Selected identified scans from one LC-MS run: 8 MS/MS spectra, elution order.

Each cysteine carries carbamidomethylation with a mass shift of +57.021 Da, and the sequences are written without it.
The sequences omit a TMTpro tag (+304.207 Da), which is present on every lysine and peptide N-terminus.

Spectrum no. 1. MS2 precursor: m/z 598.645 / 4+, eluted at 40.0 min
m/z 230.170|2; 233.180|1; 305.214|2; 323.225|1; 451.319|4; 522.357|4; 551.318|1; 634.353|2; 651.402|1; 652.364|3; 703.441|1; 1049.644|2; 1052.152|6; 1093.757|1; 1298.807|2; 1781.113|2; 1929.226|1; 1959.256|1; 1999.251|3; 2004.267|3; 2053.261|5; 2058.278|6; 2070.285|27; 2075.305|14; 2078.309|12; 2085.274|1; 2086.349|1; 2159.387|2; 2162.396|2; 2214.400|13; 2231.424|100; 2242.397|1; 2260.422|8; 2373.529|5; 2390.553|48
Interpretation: RLEYKPIKK - 0.90
Mods: only the fixed ones
Share of listed intensity explained: 4%
From protein: Pyruvate carboxylase, mitochondrial (Pc, P52873)
Fragment ions: 451.319 = y1, 1298.807 = b5, 305.214 = intact tag, 1093.757 = y4, 703.441 = b3

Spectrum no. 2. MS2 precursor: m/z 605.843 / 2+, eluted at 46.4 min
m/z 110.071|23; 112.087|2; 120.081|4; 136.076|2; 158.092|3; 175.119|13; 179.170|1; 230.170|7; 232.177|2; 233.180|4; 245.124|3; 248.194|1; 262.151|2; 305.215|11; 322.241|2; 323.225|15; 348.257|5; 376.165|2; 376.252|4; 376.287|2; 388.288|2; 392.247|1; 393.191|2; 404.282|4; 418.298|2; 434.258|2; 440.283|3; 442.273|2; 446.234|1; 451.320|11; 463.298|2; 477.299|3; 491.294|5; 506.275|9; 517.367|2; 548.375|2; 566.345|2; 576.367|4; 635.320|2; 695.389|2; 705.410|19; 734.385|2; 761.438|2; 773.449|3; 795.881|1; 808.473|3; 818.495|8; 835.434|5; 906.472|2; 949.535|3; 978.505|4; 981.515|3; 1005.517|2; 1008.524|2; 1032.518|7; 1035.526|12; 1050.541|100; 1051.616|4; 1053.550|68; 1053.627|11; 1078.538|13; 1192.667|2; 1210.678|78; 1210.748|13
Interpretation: ATVEIMSR - 0.99
Mods: only the fixed ones
Share of listed intensity explained: 33%
From protein: Kynurenine/alpha-aminoadipate aminotransferase, mitochondrial (Aadat, Q64602)
Fragment ions: 1210.678 = precursor, 705.410 = b4, 175.119 = y1, 305.215 = intact tag, 506.275 = y4, 818.495 = b5, 348.257 = a1, 835.434 = y7, 376.252 = b1, 576.367 = b3, 245.124 = y2-NH3, 477.299 = b2, 158.092 = y1-NH3, 949.535 = b6, 548.375 = a3, 376.165 = y3-NH3, 635.320 = y5, 734.385 = y6, 262.151 = y2, 112.087 = R-NH3 immonium, 393.191 = y3

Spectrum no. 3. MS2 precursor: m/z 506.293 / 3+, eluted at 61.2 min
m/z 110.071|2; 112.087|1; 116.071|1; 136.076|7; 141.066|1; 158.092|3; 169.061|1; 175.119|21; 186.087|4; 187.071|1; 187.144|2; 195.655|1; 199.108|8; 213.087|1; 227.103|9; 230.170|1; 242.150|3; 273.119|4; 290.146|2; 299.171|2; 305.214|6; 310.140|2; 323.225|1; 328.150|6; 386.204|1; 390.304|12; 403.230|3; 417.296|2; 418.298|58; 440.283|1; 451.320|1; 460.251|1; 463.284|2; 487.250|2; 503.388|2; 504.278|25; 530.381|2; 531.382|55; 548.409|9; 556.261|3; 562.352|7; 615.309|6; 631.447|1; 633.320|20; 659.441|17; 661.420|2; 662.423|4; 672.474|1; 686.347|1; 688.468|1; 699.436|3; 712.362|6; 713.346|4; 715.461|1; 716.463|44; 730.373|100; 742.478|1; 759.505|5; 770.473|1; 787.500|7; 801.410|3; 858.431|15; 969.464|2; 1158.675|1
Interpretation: ILQGAPETLDR - 0.99
Mods: only the fixed ones
Share of listed intensity explained: 89%
Fragment ions: 730.373 = y6, 418.298 = b1, 531.382 = b2, 716.463 = b4, 504.278 = y4, 175.119 = y1, 633.320 = y5, 659.441 = b3, 858.431 = y8, 390.304 = a1, 227.103 = internal PE, 199.108 = internal PE-CO, 787.500 = b5, 712.362 = y6-H2O, 305.214 = intact tag, 328.150 = internal PET, 615.309 = y5-H2O, 759.505 = a5, 713.346 = y6-NH3, 273.119 = y2-NH3, 186.087 = internal QG, 242.150 = internal LQ, 158.092 = y1-NH3, 403.230 = y3, 699.436 = b4-NH3, 556.261 = internal PETLD, 801.410 = y7, 310.140 = internal PET-H2O, 290.146 = y2, 503.388 = a2, 487.250 = y4-NH3, 969.464 = y9-NH3, 299.171 = internal LQG, 386.204 = y3-NH3, 631.447 = a3, 770.473 = b5-NH3, 688.468 = a4, 112.087 = R-NH3 immonium

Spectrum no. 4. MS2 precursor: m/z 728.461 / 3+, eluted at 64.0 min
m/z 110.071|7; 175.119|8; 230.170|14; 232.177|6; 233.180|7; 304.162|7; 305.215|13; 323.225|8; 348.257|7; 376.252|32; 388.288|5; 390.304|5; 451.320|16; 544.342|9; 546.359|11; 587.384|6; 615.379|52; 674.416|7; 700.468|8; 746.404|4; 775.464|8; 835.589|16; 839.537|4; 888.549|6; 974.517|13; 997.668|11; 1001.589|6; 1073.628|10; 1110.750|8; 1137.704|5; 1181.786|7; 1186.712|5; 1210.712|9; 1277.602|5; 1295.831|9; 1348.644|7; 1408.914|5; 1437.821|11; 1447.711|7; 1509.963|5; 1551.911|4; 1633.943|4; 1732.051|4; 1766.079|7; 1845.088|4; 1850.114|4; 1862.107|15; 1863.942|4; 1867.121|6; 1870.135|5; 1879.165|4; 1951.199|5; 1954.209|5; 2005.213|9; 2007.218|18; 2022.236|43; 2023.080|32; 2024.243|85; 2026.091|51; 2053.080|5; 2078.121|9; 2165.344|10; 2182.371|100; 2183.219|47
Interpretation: LQQTLNALNKK - 0.90
Mods: only the fixed ones
Share of listed intensity explained: 15%
From protein: IQ motif containing GTPase activating protein 2 (Iqgap2, A0A8I6AM38)
Fragment ions: 451.320 = y1, 305.215 = intact tag, 997.668 = y3, 546.359 = b2, 1073.628 = b7, 1295.831 = y6, 1110.750 = y4, 775.464 = b4, 674.416 = b3, 1766.079 = y10, 1181.786 = y5, 888.549 = b5, 1408.914 = y7, 1509.963 = y8, 1186.712 = b8, 390.304 = a1
Likely interfering peptide: KVAGMDVELTVEER, 3+, precursor 728.74. Ions: 175.119 = y1, 304.162 = y2, 746.404 = y6, 974.517 = y8, 1210.712 = b6, 1277.602 = y11, 1348.644 = y12, 1447.711 = y13, 1551.911 = b9

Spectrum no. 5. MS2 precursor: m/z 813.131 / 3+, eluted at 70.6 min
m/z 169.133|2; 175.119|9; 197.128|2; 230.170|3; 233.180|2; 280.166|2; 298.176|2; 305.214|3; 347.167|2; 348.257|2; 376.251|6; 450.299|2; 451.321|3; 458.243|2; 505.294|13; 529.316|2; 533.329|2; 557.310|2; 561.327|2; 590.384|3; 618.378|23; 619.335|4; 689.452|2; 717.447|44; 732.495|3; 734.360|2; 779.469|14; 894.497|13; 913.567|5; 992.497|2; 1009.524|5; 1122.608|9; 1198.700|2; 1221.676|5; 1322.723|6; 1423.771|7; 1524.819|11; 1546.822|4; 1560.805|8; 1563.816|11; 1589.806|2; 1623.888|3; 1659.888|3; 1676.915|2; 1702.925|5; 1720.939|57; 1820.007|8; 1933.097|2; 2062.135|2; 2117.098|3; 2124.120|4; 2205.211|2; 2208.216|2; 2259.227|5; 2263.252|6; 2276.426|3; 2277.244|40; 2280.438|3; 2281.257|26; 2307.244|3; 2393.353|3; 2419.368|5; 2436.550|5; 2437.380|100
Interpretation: AEIVPVTTTVLDDKGDR - 0.99
Mods: only the fixed ones
Share of listed intensity explained: 70%
Fragment ions: 2437.380 = precursor, 1720.939 = y13, 717.447 = b4, 618.378 = b3, 779.469 = y4, 894.497 = y5, 505.294 = b2, 1524.819 = y11, 175.119 = y1, 1122.608 = y7, 1820.007 = y14, 1423.771 = y10, 376.251 = b1, 2263.252 = b16, 1322.723 = y9, 913.567 = b6, 1702.925 = y13-H2O, 1009.524 = y6, 1221.676 = y8, 305.214 = intact tag, 590.384 = a3, 1623.888 = y12, 197.128 = internal VP, 348.257 = a1, 2062.135 = y16, 689.452 = a4, 298.176 = internal PVT, 1933.097 = y15, 169.133 = internal VP-CO, 347.167 = y3, 992.497 = y6-NH3, 1198.700 = b9-H2O, 280.166 = internal PVT-H2O

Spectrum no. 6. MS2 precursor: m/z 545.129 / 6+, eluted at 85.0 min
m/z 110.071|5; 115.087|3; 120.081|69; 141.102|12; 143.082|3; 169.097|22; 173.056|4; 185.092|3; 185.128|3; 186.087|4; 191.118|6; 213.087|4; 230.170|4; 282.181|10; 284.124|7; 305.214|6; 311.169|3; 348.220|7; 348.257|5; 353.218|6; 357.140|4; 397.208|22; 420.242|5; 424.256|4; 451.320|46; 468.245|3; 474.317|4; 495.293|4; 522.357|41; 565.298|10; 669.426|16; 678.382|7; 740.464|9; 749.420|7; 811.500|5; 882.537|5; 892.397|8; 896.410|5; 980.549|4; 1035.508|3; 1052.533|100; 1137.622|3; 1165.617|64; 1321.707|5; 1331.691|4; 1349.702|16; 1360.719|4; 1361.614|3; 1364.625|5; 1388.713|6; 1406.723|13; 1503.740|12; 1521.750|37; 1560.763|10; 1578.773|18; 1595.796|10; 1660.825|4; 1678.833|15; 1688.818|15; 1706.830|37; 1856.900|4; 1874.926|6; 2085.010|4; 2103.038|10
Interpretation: DYTRPDLPSGDGQPALDPAIAAAFAK - 0.99
Mods: only the fixed ones
Share of listed intensity explained: 89%
From protein: Polypyrimidine tract-binding protein 2 (Ptbp2, Q66H20)
Fragment ions: 1052.533 = b6, 120.081 = F immonium, 1165.617 = b7, 451.320 = y1, 522.357 = y2, 1521.750 = b11, 1706.830 = b13, 169.097 = internal PA, 397.208 = internal PALD, 1578.773 = b12, 1349.702 = b9, 669.426 = y3, 1688.818 = b13-H2O, 1678.833 = a13, 1406.723 = b10, 141.102 = internal PA-CO, 1503.740 = b11-H2O, 282.181 = internal PAL, 565.298 = b2-H2O, 1560.763 = b12-H2O, 2103.038 = b17, 740.464 = y4, 284.124 = internal DPA, 1874.926 = b15, 305.214 = intact tag, 1388.713 = b10-H2O, 353.218 = internal PAIA, 420.242 = b1, 811.500 = y5, 882.537 = y6, 1321.707 = a9, 213.087 = internal PD, 357.140 = internal PSGD, 424.256 = internal PAIAA, 2085.010 = b17-H2O, 186.087 = internal GQ, 1331.691 = b9-H2O, 1856.900 = b15-H2O, 495.293 = internal PAIAAA, 173.056 = internal GD, 115.087 = internal AA-CO, 1137.622 = a7, 185.128 = internal AL, 1035.508 = b6-NH3, 185.092 = internal PS, 143.082 = internal AA

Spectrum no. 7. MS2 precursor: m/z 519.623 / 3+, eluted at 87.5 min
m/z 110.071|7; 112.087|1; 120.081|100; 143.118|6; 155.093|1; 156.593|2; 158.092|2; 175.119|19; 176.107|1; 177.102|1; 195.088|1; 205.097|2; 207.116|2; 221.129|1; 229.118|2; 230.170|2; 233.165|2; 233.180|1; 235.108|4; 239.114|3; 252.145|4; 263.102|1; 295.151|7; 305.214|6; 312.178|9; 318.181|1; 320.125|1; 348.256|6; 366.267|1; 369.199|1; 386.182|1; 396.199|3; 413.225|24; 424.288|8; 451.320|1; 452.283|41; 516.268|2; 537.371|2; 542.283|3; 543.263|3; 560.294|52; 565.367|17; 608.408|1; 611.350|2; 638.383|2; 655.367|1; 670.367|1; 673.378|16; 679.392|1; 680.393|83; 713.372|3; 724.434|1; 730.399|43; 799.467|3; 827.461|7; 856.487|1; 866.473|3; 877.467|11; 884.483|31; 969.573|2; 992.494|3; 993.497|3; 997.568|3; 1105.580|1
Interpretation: FLDFGLFTHR - 0.99
Mods: only the fixed ones
Share of listed intensity explained: 93%
From protein: Monocarboxylate transporter 2 (Slc16a7, Q63344)
Fragment ions: 120.081 = F immonium, 680.393 = b3, 560.294 = y4, 730.399 = y6, 452.283 = b1, 884.483 = b5, 413.225 = y3, 175.119 = y1, 565.367 = b2, 673.378 = y5, 877.467 = y7, 312.178 = y2, 424.288 = a1, 110.071 = H immonium, 295.151 = y2-NH3, 827.461 = b4, 305.214 = intact tag, 235.108 = internal DF-CO, 239.114 = internal TH, 543.263 = y4-NH3, 396.199 = y3-NH3, 713.372 = y6-NH3, 997.568 = b6, 799.467 = a4, 542.283 = y4-H2O, 866.473 = b5-H2O, 992.494 = y8, 537.371 = a2, 969.573 = a6, 158.092 = y1-NH3, 205.097 = internal FG, 229.118 = internal LD, 156.593 = y2²⁺, 207.116 = y3²⁺, 655.367 = y5-H2O, 263.102 = internal DF, 177.102 = internal FG-CO, 369.199 = y9³⁺, 386.182 = internal FTH, 1105.580 = y9, 856.487 = a5, 320.125 = internal DFG, 318.181 = internal FGL, 112.087 = R-NH3 immonium

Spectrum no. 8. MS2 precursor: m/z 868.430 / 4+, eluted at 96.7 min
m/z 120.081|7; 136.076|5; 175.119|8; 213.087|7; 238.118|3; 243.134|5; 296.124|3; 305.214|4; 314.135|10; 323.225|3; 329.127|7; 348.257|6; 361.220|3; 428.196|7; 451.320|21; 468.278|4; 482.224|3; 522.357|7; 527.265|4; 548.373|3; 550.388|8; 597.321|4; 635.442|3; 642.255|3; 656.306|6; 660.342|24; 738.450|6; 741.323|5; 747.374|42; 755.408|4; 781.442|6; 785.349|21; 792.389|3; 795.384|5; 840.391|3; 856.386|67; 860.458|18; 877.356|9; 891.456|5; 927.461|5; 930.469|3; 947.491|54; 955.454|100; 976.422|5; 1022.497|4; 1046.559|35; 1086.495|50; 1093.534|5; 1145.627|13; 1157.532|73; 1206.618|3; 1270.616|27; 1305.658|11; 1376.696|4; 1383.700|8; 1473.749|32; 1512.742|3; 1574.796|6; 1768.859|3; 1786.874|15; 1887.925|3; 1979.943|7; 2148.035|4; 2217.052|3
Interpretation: M[Oxidation]GM[Oxidation]EAVMALLEATPDTPACVVSLSGNQSVR - 0.99
Mods: oxidation on M1 and oxidation on M3
Share of listed intensity explained: 86%
From protein: ATP-dependent 6-phosphofructokinase, liver type (Pfkl, P30835)
Fragment ions: 955.454 = b6, 1157.532 = b8, 856.386 = b5, 947.491 = y9, 1086.495 = b7, 747.374 = y7, 1046.559 = y10, 1473.749 = y14, 1270.616 = b9, 660.342 = y6, 785.349 = b4, 860.458 = y8, 1786.874 = y17, 1145.627 = y11, 1305.658 = y12, 314.135 = internal TPD, 1383.700 = b10, 175.119 = y1, 1979.943 = b16-H2O, 213.087 = internal PD, 329.127 = internal PAC, 428.196 = internal PACV, 1574.796 = y15, 656.306 = b3, 243.134 = internal LE, 1093.534 = b8-CH4SO, 927.461 = a6, 891.456 = b6-CH4SO, 527.265 = internal PACVV, 1376.696 = y13, 305.214 = intact tag, 2148.035 = b18-H2O, 1022.497 = b7-CH4SO, 1512.742 = b11, 1768.859 = y17-H2O, 361.220 = y3, 792.389 = b5-CH4SO, 1887.925 = y18, 482.224 = internal PDTPA, 930.469 = y9-NH3, 1206.618 = b9-CH4SO, 642.255 = internal PDTPAC, 296.124 = internal TPD-H2O

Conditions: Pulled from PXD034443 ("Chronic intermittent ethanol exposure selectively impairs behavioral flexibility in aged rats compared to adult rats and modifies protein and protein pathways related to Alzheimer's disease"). Origin (species): Rattus norvegicus. The digestion used trypsin. Which instrument? Q Exactive HF.